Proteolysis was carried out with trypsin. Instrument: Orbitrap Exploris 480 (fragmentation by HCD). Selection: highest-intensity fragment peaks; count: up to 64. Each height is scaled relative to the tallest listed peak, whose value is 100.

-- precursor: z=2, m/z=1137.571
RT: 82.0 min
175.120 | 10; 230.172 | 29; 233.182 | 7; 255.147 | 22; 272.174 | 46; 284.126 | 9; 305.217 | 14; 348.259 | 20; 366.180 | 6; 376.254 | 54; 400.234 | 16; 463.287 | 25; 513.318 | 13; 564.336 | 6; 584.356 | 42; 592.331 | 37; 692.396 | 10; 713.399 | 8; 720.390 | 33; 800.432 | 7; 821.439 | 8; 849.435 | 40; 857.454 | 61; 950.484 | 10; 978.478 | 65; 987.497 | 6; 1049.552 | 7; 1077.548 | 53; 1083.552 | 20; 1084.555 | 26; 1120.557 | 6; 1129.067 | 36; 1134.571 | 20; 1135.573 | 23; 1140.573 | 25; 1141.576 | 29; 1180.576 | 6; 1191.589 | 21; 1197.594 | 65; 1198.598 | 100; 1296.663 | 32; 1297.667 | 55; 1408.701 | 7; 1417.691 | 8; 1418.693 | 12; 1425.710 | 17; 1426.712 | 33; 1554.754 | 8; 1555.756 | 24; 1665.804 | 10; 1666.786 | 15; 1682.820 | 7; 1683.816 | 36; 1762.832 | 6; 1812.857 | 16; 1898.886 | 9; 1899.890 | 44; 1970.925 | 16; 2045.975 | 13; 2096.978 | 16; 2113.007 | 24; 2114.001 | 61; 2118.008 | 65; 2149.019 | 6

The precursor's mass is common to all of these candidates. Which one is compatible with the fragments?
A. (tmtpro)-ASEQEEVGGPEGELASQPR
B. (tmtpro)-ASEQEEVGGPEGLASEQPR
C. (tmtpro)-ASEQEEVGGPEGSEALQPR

C fits best.

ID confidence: 99%
Interpreted peaks: y1 at 175.120; y2-NH3 at 255.147; y2 at 272.174; internal GPE at 284.126; tag ion at 305.217; a1 at 348.259; b1 at 376.254; y3 at 400.234; b2 at 463.287; y4 at 513.318; a3 at 564.336; y5 at 584.356; b3 at 592.331; a4 at 692.396; y6 at 713.399; b4 at 720.390; y7 at 800.432; a5 at 821.439; b5 at 849.435; y8 at 857.454; a6 at 950.484; b6 at 978.478; a7 at 1049.552; b7 at 1077.548; y10 at 1083.552; y10 isotope at 1084.555; precursor-NH3 2+ at 1129.067; b8 at 1134.571; b8 isotope at 1135.573; y11 at 1140.573; y11 isotope at 1141.576; y12-NH3 at 1180.576; b9 at 1191.589; y12 at 1197.594; y13 at 1296.663; b11 at 1417.691; b11 isotope at 1418.693; y14 at 1425.710; y15 at 1554.754; y16 at 1682.820; y18 at 1898.886